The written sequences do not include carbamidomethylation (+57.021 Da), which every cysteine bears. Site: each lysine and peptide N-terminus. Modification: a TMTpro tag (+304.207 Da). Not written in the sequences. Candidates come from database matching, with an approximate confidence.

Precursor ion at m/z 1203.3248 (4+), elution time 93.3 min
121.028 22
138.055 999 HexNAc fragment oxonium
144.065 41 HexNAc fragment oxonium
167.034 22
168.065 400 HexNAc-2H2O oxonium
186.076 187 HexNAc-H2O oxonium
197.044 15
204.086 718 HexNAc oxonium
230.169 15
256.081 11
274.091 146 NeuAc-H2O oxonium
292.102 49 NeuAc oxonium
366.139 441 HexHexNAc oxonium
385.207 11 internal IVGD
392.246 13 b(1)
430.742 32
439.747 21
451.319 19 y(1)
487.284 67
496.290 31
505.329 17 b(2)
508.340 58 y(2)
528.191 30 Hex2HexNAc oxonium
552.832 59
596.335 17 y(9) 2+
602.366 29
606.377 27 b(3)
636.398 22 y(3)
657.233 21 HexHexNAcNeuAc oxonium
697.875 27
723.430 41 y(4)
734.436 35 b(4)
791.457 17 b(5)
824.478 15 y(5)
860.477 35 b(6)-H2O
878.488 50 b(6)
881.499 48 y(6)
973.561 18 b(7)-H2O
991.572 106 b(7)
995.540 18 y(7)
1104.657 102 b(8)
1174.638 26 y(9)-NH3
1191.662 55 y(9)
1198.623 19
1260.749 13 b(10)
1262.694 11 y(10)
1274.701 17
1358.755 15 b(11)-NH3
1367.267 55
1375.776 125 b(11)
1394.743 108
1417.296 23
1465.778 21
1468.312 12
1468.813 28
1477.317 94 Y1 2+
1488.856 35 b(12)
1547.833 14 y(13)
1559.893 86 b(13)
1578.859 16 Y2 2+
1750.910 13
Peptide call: SLTQGSLIVGDLAPVNGTSQGK plus an N-glycan near 2060 Da; its composition is open
Match confidence: 90%

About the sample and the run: This one is from Homo sapiens. Digestion of the proteins employed trypsin. Peptides were fragmented with HCD and the spectra were recorded on Orbitrap Exploris 480.